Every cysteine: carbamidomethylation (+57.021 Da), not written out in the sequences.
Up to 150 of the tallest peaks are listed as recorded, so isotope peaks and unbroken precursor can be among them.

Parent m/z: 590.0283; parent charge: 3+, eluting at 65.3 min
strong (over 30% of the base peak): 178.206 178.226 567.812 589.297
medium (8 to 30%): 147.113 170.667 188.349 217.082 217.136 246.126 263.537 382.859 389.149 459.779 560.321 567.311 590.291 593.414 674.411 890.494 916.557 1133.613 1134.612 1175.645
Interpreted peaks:
- 147.113: y1 +K
- 674.411: y6
- 916.557: y7 +K(gg)
- 1175.645: y10 +TSA
- 593.414: b5
Putative peptide: RIPIITSAK(gg)TLELAK (0.90)
Mods: a diglycine remnant of ubiquitin on K9 | Chemical formula: C79H142N22O23 | Calculated monoisotopic mass: 1767.0618 Da | Precursor mass error: +0.7 ppm | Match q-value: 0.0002 | Stretches of unproven order: R1-I5, T6-A8, T10-A14

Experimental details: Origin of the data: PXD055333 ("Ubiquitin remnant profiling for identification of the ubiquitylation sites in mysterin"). Sample: Homo sapiens. The sample: strain: HEK293T; material: cells; extract: K-ε-GG ubiquitin remnant peptide enrichment. Enzyme used for proteolysis: trypsin. Fragmentation: HCD; instrument: Orbitrap Fusion Lumos.